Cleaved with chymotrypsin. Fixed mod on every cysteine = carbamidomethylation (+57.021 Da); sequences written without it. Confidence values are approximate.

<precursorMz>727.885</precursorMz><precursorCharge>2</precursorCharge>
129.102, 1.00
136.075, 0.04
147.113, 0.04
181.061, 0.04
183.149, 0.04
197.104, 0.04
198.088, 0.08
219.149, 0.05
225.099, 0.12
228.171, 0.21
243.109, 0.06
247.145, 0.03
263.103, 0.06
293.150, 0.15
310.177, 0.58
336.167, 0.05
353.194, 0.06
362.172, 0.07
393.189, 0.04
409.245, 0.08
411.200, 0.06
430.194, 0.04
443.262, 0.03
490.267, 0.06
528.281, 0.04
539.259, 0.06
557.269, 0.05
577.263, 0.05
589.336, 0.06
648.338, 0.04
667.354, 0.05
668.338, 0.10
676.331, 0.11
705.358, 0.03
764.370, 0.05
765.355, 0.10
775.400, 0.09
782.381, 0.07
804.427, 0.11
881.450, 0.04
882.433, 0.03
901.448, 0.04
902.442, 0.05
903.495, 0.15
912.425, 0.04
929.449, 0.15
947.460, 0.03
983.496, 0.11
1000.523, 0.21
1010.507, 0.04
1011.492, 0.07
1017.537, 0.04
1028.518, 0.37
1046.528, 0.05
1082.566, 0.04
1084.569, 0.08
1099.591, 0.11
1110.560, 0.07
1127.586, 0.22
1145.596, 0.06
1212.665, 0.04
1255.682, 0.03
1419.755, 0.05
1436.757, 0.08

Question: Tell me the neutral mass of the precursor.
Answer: Computed: 1453.755 Da. Method: (m/z − 1.00728) × 2.

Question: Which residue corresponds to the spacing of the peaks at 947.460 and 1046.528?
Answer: It works out to 99.068, which fits valine (V) (residue mass 99.068).

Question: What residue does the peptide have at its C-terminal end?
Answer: Tyrosine, symbol Y.

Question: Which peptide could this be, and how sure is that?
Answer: QNKGEKDFVVKY
Confidence in the match: 99%

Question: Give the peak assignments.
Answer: y2 = 310.177, b9-H2O = 1028.518, b10-H2O = 1127.586, internal VK = 228.171, b8-H2O = 929.449, y2-NH3 = 293.150, b2-H2O = 225.099, b6-NH3 = 668.338, y3 = 409.245, y9 = 1084.569, internal DFV = 362.172, b7-H2O = 782.381, b4-NH3 = 411.200, b3-H2O = 353.194, b10 = 1145.596, b5-H2O = 539.259, internal KDFV = 490.267, internal DF = 263.103, b2 = 243.109, b5 = 557.269, b9 = 1046.528, internal FV-CO = 219.149, b6-H2O = 667.354, y10 = 1212.665, internal GEKD = 430.194, imm. Y = 136.075, internal FV = 247.145, b11-H2O = 1255.682, internal KGEK = 443.262, b8 = 947.460

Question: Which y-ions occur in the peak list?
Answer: y2, y3, y9 and y10.

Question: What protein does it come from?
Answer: Translocon-associated protein subunit alpha (trap-1, Q95XT5), residues 80 to 91.

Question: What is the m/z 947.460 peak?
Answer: The ion b8 gives the peak at m/z 947.460; it corresponds to the first 8 residues (QNKGEKDF), charge 1+.